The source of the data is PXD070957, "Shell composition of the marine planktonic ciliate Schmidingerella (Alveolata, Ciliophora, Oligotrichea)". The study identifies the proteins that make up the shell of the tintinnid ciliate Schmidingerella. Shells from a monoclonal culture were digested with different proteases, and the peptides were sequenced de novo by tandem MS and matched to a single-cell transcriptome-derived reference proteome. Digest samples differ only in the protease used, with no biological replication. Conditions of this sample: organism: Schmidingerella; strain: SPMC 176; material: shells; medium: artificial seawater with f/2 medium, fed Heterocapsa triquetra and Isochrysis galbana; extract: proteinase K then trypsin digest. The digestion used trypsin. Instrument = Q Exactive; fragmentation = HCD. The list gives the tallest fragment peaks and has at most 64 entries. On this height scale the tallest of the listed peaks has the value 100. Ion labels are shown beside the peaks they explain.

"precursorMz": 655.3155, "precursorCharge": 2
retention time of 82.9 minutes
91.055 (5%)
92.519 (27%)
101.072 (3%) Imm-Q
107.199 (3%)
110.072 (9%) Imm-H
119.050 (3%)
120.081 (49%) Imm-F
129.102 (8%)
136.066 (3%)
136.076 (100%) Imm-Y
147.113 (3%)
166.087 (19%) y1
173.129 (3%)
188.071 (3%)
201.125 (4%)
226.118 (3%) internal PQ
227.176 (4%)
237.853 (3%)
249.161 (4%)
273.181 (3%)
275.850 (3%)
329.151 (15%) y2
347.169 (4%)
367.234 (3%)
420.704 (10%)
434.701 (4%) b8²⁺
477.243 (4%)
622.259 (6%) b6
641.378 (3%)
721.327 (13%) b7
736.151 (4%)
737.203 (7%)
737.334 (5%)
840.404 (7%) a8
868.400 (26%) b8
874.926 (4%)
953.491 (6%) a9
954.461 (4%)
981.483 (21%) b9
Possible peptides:
1. SGPQDHVFIYF | very strong, 98%
Calculated monoisotopic mass: 1308.6139 Da | Mass error: +2.0 ppm | Share of listed intensity explained: 69% | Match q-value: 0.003 | Stretches of unproven order: S1-H6